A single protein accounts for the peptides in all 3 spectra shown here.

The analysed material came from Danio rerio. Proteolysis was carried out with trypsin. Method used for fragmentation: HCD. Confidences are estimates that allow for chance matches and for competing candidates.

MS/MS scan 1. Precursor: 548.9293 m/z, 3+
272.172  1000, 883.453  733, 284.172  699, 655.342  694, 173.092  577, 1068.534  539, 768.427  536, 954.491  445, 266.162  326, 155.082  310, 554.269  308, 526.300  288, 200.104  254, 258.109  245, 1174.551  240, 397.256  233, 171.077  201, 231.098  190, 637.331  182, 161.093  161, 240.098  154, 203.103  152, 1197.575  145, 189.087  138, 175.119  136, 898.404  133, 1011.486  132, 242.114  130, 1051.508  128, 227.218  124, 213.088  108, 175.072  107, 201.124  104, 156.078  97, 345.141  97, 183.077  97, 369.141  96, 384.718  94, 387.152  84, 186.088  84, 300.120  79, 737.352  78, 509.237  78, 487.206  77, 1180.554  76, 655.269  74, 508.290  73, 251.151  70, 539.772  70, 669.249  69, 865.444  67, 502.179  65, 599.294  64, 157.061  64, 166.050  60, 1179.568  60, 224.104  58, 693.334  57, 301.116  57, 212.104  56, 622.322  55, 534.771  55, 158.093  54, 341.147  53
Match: ATSSTENADIEEIHK - 99%
Labelled peaks: b2-H2O at 155.082 | int(SS-H2O) at 157.061 | int(NA-CO) at 158.093 | int(TS-CO) at 161.093 | int(TS-H2O) at 171.077 | b2 at 173.092 | int(SS) at 175.072 | int(NA) at 186.088 | int(TS) at 189.087 | int(TE-CO) at 203.103 | int(TE-H2O) at 213.088 | int(TE) at 231.098 | b3-H2O at 242.114 | int(IH) at 251.151 | y2-H2O at 266.162 | y2 at 284.172 | int(NAD) at 301.116 | int(TEN) at 345.141 | y6^2 at 384.718 | y3 at 397.256 | int(DIEE) at 487.206 | y4-H2O at 508.290 | int(EEIH) at 509.237 | y4 at 526.300 | y9^2 at 534.771 | y10^2 at 599.294 | y5-H2O at 637.331 | y5 at 655.342 | y12^2 at 693.334 | y6 at 768.427 | y7-H2O at 865.444 | y7 at 883.453 | y8 at 954.491 | y9-NH3 at 1051.508 | y9 at 1068.534 | y10-H2O at 1179.568 | y10-NH3 at 1180.554 | y10 at 1197.575

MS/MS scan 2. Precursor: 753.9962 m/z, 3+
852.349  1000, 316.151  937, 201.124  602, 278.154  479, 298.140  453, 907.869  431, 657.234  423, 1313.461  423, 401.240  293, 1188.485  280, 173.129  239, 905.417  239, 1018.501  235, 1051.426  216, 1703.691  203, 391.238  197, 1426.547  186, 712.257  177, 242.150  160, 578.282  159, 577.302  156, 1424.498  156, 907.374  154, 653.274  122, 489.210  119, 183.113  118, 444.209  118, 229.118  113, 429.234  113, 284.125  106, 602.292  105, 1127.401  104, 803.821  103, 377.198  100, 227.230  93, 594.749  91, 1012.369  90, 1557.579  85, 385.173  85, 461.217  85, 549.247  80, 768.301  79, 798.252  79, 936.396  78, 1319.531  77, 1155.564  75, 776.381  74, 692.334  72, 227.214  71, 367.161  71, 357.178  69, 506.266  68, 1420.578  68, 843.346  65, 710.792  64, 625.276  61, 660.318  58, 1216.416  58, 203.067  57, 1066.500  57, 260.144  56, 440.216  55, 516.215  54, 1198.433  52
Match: LSDIQPGETMHDEDDADIMK - 99%
Labelled peaks: a2 at 173.129 | b2-H2O at 183.113 | b2 at 201.124 | int(SD) at 203.067 | int(DI) at 229.118 | int(IQ) at 242.150 | y2-H2O at 260.144 | y2 at 278.154 | int(PGE) at 284.125 | b3-H2O at 298.140 | b3 at 316.151 | int(DIQ) at 357.178 | int(PGET) at 385.173 | y3 at 391.238 | a4 at 401.240 | b4 at 429.234 | int(SDIQ) at 444.209 | y4 at 506.266 | int(PGETM) at 516.215 | y5 at 577.302 | y10^2 at 594.749 | int(PGETMH) at 653.274 | y6 at 692.334 | y12^2 at 710.792 | y14^2 at 803.821 | y15-H2O^2 at 843.346 | y15^2 at 852.349 | y16-H2O^2 at 907.374 | y16-NH3^2 at 907.869 | y8 at 936.396 | y9 at 1051.426 | y10 at 1188.485 | y11 at 1319.531 | y12 at 1420.578 | y15 at 1703.691

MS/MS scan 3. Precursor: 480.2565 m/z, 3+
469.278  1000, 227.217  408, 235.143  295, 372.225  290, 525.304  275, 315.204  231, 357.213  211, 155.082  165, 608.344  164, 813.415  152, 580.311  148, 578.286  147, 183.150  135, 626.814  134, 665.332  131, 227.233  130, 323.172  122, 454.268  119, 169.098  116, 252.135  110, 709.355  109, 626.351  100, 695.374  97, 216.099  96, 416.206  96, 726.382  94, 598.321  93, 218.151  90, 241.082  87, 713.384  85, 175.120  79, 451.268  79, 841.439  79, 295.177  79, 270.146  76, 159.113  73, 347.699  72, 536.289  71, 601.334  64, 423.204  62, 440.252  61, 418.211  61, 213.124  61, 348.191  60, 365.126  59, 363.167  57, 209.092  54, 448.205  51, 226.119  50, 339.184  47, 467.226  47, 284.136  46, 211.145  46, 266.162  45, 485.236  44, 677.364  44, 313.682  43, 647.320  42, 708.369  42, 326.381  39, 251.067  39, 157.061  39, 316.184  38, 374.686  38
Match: KVEPATSQEPGPAK - 99%
Labelled peaks: int(PG) at 155.082 | int(PA) at 169.098 | b2-NH3 at 211.145 | int(SQ) at 216.099 | y2 at 218.151 | int(GPA) at 226.119 | y5^2 at 235.143 | int(PGP) at 252.135 | int(PAT) at 270.146 | b6^2 at 313.682 | y3 at 315.204 | int(PGPA) at 323.172 | b7-H2O^2 at 348.191 | b3 at 357.213 | y4 at 372.225 | b4 at 454.268 | y5 at 469.278 | int(PATSQ) at 485.236 | b5 at 525.304 | y6-H2O at 580.311 | y6 at 598.321 | b6-H2O at 608.344 | b6 at 626.351 | y13-NH3^2 at 647.320 | b7-H2O at 695.374 | y7-H2O at 708.369 | y7-NH3 at 709.355 | b7 at 713.384 | y7 at 726.382 | y8 at 813.415 | b8 at 841.439

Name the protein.
Myosin phosphatase Rho-interacting protein isoform X1 (mprip, A0AC58GWG1).